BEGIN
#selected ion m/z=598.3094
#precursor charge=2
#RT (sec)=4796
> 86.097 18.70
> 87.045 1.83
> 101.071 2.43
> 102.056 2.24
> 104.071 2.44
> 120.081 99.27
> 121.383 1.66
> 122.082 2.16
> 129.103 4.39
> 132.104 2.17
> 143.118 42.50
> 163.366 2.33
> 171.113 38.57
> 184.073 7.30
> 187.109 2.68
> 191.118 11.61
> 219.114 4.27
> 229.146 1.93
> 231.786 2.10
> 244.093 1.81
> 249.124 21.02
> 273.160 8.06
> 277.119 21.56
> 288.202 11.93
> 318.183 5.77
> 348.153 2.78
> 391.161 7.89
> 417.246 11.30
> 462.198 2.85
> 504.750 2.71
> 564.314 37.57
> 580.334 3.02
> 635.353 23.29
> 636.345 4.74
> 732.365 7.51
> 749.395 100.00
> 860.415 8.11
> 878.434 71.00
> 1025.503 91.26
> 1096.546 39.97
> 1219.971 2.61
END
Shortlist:
  VAFENAFERL | 0.99
PTMs: none
Explained intensity: 92%
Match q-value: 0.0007
From protein: General vesicular transport factor p115 (USO1, O60763)
Protein positions: 204-213
Organism: Homo sapiens
Measured neutral mass: 1194.604 Da
Order not shown by the fragments: none
Explained peaks: 132.104 y1, 288.202 y2, 417.246 y3, 564.314 y4, 635.353 y5, 749.395 y6, 878.434 y7, 1025.503 y8, 1096.546 y9, 171.113 b2, 318.183 b3, 732.365 y6-NH3, 504.750 y8-NH3++, 143.118 a2, 191.118 internal AF-CO, 219.114 internal AF, 244.093 internal EN, 249.124 internal FE-CO, 277.119 internal FE, 348.153 internal AFE, 391.161 internal FEN, 462.198 internal AFEN, 86.097 L/I immonium, 102.056 E immonium, 120.081 F immonium

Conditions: The origin of the sample is Homo sapiens. The sample: extract: MHC class I immunoprecipitated peptides. Protease: none. The instrument was orbitrap.